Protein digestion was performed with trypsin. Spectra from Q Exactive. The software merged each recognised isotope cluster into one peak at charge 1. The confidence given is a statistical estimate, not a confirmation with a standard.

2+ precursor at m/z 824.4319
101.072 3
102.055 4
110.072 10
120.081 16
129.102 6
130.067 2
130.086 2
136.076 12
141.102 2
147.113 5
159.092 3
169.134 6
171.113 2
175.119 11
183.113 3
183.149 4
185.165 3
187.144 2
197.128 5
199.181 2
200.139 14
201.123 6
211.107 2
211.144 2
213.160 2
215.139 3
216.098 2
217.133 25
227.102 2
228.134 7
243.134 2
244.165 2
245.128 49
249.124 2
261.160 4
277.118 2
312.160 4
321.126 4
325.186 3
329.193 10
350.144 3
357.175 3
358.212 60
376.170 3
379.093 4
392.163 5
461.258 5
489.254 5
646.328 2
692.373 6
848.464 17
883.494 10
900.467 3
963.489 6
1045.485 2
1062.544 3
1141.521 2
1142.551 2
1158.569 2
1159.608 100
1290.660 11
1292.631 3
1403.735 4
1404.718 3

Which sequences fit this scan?
PFLMPVDGVYSIPGR - 99%

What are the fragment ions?
175.119: y1+, 329.193: y3+, 692.373: y6+, 848.464: y8+, 963.489: y9+, 1159.608: y11+, 1290.660: y12+, 1403.735: y13+, 245.128: b2+, 358.212: b3+, 489.254: b4+, 217.133: a2+, 461.258: a4+, 169.134: internal PV-CO, 183.113: internal SI-H2O, 183.149: internal IP-CO, 197.128: internal PV, 201.123: internal SI, 211.144: internal IP, 261.160: internal FL, 120.081: Imm-F, 136.076: Imm-Y

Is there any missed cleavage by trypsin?
No.

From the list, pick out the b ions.
b2, b3 and b4.

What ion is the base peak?
The peak at m/z 1159.608 is assigned to y11+, which represents the last 11 residues (PVDGVYSIPGR), charge 1+.

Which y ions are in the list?
y1, y3, y6, y8, y9, y11, y12 and y13.